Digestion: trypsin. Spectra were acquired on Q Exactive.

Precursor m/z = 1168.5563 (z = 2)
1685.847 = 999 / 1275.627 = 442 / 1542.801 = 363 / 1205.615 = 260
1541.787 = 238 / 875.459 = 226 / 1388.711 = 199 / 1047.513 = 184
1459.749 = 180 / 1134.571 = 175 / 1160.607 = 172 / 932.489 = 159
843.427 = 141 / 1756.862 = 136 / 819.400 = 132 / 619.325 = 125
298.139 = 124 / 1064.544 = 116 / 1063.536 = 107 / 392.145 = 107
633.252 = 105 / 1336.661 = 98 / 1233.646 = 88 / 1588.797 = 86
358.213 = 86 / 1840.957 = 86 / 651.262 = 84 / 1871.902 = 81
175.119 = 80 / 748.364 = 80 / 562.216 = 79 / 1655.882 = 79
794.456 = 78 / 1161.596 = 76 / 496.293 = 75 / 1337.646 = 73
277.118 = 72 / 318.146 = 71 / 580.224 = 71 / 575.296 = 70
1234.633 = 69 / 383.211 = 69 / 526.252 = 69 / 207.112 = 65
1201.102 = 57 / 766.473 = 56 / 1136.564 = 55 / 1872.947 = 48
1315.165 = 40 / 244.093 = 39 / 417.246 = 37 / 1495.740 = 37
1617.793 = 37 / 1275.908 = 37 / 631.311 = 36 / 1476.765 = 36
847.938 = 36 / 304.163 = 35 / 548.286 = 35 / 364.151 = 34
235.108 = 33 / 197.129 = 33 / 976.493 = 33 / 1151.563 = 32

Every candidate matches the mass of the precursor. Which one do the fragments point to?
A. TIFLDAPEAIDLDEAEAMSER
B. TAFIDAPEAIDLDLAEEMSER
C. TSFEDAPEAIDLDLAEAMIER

C fits best.

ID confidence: 0.99
Labelled peaks: 175.119 (y1), 207.112 (internal-SF-CO), 235.108 (internal-SF), 277.118 (internal-FE), 298.139 (internal-APE), 304.163 (y2), 318.146 (b3-H2O), 364.151 (internal-SFE), 392.145 (internal-FED), 417.246 (y3), 526.252 (internal-PEAID), 548.286 (y4), 562.216 (b5-H2O), 580.224 (b5), 619.325 (y5), 633.252 (b6-H2O), 651.262 (b6), 748.364 (y6), 819.400 (y7), 843.427 (y15 2+), 932.489 (y8), 1047.513 (y9), 1160.607 (y10), 1275.627 (y11), 1388.711 (y12), 1459.749 (y13), 1588.797 (y14), 1685.847 (y15), 1756.862 (y16), 1871.902 (y17)